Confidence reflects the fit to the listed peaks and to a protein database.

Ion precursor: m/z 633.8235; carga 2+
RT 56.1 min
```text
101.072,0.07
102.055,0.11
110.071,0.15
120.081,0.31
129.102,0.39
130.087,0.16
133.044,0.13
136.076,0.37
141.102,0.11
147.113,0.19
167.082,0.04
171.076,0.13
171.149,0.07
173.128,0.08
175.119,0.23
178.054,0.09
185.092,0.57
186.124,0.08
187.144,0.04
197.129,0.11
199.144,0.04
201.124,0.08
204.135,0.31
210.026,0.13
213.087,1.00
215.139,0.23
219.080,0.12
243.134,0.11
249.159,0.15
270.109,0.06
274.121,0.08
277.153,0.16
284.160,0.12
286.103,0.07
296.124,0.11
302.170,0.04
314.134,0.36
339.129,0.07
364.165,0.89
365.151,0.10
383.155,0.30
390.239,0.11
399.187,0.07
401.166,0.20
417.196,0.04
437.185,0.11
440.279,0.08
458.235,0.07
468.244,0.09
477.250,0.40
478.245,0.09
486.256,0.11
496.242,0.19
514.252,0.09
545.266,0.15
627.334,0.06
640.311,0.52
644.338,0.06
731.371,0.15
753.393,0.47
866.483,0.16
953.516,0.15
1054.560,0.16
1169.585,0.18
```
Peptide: PDTSIIYLC(+57.02)GK (prob. 99%)
Modified residues: carbamidomethylation on C9
Calculated monoisotopic mass: 1265.6326 Da
Error: -0.1 ppm
Bond coverage: 10 of 10
From protein: Coronin-1C (CORO1C, Q9ULV4)
Order not fixed by the main ion series: none
Peak annotations: 129.102 (y1-H2O), 130.087 (y1-NH3), 133.044 (immonium C(cam)), 136.076 (immonium Y), 147.113 (y1), 173.128 (int. SI-CO), 185.092 (a2), 186.124 (y2-H2O), 201.124 (int. SI), 204.135 (y2), 213.087 (b2), 249.159 (int. IY-CO), 274.121 (int. LC(+57.02)), 277.153 (int. IY), 284.160 (int. TSI-H2O), 296.124 (b3-H2O), 302.170 (int. TSI), 314.134 (b3), 364.165 (y3), 383.155 (b4-H2O), 390.239 (int. IIY), 401.166 (b4), 417.196 (int. DTSI), 437.185 (int. YLC(+57.02)), 477.250 (y4), 486.256 (a5), 496.242 (b5-H2O), 514.252 (b5), 627.334 (b6), 640.311 (y5), 753.393 (y6), 866.483 (y7), 953.516 (y8), 1054.560 (y9), 1169.585 (y10)

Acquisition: Organism: Homo sapiens. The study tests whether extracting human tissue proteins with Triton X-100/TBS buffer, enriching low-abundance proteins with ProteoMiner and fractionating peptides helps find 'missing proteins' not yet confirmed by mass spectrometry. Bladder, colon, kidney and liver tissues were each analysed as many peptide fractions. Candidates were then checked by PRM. Experimental condition: material: colon tissue; method: LC-MS/MS, Q Exactive HF. The technique used to fragment the peptides was HCD.